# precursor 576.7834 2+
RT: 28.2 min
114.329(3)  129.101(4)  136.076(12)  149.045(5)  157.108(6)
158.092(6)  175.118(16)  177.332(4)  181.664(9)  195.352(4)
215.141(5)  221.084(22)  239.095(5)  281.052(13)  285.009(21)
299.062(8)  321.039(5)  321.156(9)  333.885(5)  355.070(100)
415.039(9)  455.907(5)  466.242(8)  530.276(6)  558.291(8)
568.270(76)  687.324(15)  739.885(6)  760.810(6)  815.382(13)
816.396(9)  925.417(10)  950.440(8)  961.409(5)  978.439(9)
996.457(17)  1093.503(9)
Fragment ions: 175.118 y(1) | 466.242 y(3) | 925.417 y(7) | 996.457 y(8) | 687.324 b(6) | 815.382 b(7) | 978.439 b(8) | 157.108 y(1)-H2O | 158.092 y(1)-NH3 | 321.156 y(2)-NH3 | 961.409 b(8)-NH3 | 568.270 precursor-NH3^2+ | 136.076 Imm-Y
Suggested sequence: RAAC(+57.02)VEQYR (confidence 99%)
Formula: C47H77N17O15S
Error: +1.4 ppm
Explained intensity: 42%
Bonds covered: 5 of 8
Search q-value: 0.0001
Protein: Putative fatty-acid--CoA ligase FadD21 (fadD21, P9WQ49)
Protein's organism: Mycobacterium tuberculosis
Measured neutral mass: 1151.552 Da
Order not shown by the fragments: A3-E6

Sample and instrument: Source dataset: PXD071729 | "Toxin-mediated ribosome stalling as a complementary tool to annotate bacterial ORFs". The sample was obtained from Mycobacterium tuberculosis H37Rv. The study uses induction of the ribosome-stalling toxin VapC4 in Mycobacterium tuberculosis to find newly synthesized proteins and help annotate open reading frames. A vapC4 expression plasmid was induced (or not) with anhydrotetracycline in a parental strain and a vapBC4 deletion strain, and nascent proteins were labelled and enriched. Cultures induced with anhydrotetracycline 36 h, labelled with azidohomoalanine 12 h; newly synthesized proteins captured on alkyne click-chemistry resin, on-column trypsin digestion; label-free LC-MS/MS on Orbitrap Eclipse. The enzyme used for digestion was trypsin. The peptides were measured on Orbitrap Eclipse.